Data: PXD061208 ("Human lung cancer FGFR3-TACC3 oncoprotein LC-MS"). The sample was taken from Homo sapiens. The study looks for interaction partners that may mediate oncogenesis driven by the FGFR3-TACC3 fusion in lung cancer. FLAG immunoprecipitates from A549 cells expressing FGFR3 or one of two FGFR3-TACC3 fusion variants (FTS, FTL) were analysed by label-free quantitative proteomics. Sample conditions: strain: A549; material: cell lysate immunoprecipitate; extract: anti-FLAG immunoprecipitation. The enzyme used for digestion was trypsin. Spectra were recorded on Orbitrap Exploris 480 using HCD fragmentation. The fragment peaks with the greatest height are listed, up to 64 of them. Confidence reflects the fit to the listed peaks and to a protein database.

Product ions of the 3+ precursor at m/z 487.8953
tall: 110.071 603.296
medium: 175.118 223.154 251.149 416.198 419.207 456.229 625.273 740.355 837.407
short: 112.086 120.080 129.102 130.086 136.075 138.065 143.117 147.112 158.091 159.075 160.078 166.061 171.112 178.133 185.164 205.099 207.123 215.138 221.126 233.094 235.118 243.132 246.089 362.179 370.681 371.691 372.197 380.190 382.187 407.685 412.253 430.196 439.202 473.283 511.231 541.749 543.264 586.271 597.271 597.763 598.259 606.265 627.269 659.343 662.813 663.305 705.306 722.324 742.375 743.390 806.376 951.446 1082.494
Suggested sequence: HLEMNPHFGSHR 0.99
Molecular formula: C63H92N22O17S | Monoisotopic mass: 1460.6732 Da | Precursor mass error: -6.2 ppm | Matched intensity: 74% | Bond coverage: 9 of 11 | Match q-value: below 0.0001 | Source protein: ATP-dependent RNA helicase A (DHX9, Q08211) | Protein positions: 669-680 | Taxon: Homo sapiens | Residues the ladder does not order: G9-H11
Peak identities:
110.071,H immonium
603.296,y5
175.118,y1
456.229,y4
223.154,a2
625.273,b5
251.149,b2
837.407,y7
740.355,y6
419.207,y7(2+)
370.681,y6(2+)
207.123,internal-PH-CO
243.132,internal-LE
235.118,internal-PH
511.231,b4
362.179,b3-H2O
722.324,b6
120.080,F immonium
380.190,b3
586.271,y5-NH3
215.138,internal-LE-CO
951.446,y8
662.813,y11(2+)
439.202,y4-NH3
606.265,y10(2+)
158.091,y1-NH3
541.749,y9(2+)
382.187,internal-PHF
246.089,internal-MN
1082.494,y9
430.196,b7(2+)
112.086,R-NH3 immonium